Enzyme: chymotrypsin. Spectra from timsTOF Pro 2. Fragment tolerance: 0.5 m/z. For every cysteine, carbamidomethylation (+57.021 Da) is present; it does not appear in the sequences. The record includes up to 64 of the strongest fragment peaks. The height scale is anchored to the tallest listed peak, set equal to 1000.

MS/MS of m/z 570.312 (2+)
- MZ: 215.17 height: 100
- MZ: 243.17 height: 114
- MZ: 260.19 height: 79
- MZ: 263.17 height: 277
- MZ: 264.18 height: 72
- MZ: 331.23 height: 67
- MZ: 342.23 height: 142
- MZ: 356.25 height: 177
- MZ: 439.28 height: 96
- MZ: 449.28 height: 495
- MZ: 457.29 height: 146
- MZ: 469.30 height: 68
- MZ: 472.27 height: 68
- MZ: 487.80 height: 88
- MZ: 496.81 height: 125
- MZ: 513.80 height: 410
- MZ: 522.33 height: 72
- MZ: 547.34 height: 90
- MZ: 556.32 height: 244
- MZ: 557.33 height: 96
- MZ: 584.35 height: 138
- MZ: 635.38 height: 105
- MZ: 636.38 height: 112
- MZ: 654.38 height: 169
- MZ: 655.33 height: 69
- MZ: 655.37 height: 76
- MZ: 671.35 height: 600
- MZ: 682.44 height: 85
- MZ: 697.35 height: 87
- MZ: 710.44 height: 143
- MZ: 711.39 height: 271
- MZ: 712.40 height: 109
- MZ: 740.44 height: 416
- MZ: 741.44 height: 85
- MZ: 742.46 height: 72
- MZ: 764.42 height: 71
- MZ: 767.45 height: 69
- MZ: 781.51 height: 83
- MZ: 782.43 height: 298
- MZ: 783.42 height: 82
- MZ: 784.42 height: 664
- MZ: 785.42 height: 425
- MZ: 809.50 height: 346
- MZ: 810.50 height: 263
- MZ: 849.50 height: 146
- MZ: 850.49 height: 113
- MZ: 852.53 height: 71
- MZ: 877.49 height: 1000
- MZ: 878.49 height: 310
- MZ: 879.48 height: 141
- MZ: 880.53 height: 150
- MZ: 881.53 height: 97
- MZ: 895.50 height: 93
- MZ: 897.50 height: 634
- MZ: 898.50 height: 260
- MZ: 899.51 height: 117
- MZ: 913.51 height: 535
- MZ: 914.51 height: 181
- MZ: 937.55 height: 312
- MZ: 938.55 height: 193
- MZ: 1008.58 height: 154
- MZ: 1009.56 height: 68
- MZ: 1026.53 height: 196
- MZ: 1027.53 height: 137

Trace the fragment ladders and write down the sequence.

The precursor m/z of 570.312 at charge 2+ translates to a neutral mass of 1138.609 Da.

Beginning at water plus a proton (19.018), read the y ions from the C-terminus:
y2 263.17: +244.15 = tentatively D + E, or F + P, or L/I + M, or M(+15.99) + P, order unknown
y4 556.32: +293.15 = tentatively H + R, order unknown
y5 671.35: +115.03 = D
y6 784.42: +113.07 = L/I
y7 897.50: +113.08 = L/I
y8 1026.53: +129.03 = E
Last y ion to MH+: 113.09 = L/I

Here is the b series, read from the N-terminus and starting from a proton (1.007):
b2 243.17: +242.16 = tentatively E + L/I, or K/Q + N, order unknown
b3 356.25: +113.08 = L/I
b4 469.30: +113.05 = L/I
b5 584.35: +115.05 = D
b6 740.44: +156.09 = R
b7 877.49: +137.05 = H
What remains between the final b ion and the whole peptide (MH+, less water)? 244.12 = tentatively D + E, or F + P, or L/I + M, or M(+15.99) + P, order unknown

These steps get as far as LELLDRH[244.15], leaving the gaps open. Leu and Ile weigh the same, so both are written L.

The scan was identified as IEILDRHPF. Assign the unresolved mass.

PF weighs 244.121, for the gap of 244.15.
The peptide's calculated mass is 1138.613 Da.

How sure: 0.99
Assignments:
a2	215.17
b2	243.17
y2	263.17
b3	356.25
b7++	439.28
y7++	449.28
b4	469.30
b8++	487.80
y8++	513.80
y4	556.32
y4 M+1	557.33
b5	584.35
y5	671.35
b6	740.44
b6 M+1	741.44
y6-NH3	767.45
y6	784.42
y6 M+1	785.42
a7	849.50
b7	877.49
b7 M+1	878.49
y7	897.50
y7 M+1	898.50
y8-H2O	1008.58
y8	1026.53
y8 M+1	1027.53